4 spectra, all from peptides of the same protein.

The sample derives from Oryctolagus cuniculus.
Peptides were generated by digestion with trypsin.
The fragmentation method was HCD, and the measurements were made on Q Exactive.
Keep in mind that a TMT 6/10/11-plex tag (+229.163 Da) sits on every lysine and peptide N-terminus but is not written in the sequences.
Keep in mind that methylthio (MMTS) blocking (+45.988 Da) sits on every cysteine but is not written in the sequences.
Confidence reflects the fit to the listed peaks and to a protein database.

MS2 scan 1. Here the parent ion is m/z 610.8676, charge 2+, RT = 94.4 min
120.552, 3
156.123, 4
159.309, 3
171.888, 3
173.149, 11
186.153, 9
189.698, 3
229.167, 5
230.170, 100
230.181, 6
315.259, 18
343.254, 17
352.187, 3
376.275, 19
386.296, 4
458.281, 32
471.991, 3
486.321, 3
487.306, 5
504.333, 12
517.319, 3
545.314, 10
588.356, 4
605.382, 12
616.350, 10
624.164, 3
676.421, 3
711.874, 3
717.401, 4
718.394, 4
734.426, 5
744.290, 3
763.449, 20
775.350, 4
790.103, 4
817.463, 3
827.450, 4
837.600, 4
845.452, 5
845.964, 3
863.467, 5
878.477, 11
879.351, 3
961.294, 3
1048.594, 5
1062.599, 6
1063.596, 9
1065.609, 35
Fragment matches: 230.17 tag ion | 458.28 b2 | 763.45 y5 | 376.28 y1 | 315.26 a1 | 343.25 b1 | 504.33 y2 | 605.38 y3 | 878.48 y6 | 545.31 b3 | 616.35 b4 | 487.31 y2-NH3 | 845.45 b6 | 717.40 b5 | 588.36 y3-NH3 | 827.45 b6-H2O | 817.46 a6 | 517.32 a3 | 486.32 y2-H2O | 676.42 y4
Rank 1: IDSATQK, probability 99%

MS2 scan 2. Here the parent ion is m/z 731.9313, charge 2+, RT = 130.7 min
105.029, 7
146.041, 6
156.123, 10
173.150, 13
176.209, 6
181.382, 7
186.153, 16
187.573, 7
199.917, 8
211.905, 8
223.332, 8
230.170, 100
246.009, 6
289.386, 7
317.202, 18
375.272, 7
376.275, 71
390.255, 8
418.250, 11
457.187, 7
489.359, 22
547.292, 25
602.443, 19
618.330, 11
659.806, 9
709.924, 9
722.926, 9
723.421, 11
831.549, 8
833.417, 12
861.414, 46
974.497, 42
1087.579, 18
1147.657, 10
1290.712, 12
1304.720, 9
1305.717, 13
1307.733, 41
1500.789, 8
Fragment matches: 230.17 tag ion | 376.28 y1 | 861.41 b6 | 974.50 b7 | 547.29 b3 | 489.36 y2 | 602.44 y3 | 317.20 b1 | 1087.58 b8 | 833.42 a6 | 418.25 b2 | 723.42 p-NH3^2 | 618.33 b4 | 722.93 p-H2O^2 | 390.26 a2
Rank 1: STEANELIK, probability 99%

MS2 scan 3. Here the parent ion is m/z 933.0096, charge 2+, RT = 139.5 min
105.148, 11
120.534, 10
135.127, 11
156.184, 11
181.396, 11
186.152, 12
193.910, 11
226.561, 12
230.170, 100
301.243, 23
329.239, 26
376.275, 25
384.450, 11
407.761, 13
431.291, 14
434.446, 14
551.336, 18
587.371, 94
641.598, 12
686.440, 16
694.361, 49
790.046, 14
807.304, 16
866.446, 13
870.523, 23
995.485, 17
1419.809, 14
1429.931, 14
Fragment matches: 230.17 tag ion | 587.37 y3 | 694.36 b4 | 329.24 b1 | 376.28 y1 | 870.52 y6 | 301.24 a1 | 551.34 a3 | 995.49 b7 | 686.44 y4 | 866.45 b6
Rank 1: VSYDTAEPSVPNK, probability 99%

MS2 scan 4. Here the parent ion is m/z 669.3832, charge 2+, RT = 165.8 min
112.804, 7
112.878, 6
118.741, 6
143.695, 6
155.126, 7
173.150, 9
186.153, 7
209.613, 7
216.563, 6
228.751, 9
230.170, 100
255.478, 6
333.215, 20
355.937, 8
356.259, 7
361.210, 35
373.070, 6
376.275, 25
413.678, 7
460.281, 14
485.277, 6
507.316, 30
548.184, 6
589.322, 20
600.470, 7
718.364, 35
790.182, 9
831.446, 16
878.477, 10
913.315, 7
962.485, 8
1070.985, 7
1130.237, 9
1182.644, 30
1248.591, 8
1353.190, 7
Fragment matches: 230.17 tag ion | 361.21 b1 | 718.36 b4 | 507.32 y2 | 376.28 y1 | 589.32 b3 | 333.22 a1 | 831.45 b5 | 460.28 b2 | 878.48 y5 | 962.49 b6
Rank 1: MVEEIMK, probability 99%

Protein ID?
Fibrinogen gamma chain (FGG, A0A5F9CEA5).

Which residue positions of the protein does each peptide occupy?
STEANELIK (80-88), VSYDTAEPSVPNK (92-104), IDSATQK (105-111), MVEEIMK (115-121).

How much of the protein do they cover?
That is 36 of 450 residues, so 8%.